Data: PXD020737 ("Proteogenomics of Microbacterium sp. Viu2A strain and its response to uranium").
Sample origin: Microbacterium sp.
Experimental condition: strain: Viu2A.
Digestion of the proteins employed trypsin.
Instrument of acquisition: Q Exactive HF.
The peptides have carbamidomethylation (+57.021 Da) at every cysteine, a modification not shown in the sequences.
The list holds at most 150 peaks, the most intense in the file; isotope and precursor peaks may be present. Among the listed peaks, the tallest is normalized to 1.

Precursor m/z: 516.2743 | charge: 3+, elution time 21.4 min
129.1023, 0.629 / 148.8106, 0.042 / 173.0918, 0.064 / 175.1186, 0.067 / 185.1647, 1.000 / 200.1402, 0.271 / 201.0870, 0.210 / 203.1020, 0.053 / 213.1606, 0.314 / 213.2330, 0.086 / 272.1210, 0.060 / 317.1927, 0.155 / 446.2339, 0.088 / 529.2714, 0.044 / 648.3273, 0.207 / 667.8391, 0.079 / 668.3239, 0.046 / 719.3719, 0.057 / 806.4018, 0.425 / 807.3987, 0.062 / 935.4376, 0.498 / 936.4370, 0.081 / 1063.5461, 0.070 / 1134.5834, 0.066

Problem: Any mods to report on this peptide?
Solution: Nope.

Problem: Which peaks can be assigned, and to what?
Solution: 175.1186 is y1 +R; 317.1927 is y3 +AA; 446.2339 is y4 +E; 648.3273 is y6 +TT; 719.3719 is y7 +A; 806.4018 is y8 +S; 935.4376 is y9 +E; 1063.5461 is y10 +K; 1134.5834 is y11 +A; 667.8391 is y13^2 +AE; 213.1606 is b2 +IV; 529.2714 is y5-H2O; 185.1647 is a2; 173.0918 is internal AT; 200.1402 is internal AK; 201.0870 is internal AE; 203.1020 is internal TT; 807.3987 is y8 isotope; 936.4370 is y9 isotope

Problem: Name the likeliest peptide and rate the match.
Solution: {"IVAEAKESATTEAAR": "very high"}

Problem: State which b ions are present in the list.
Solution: b2.

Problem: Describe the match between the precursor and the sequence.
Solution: Computed m/z 516.2739, giving +0.8 ppm error.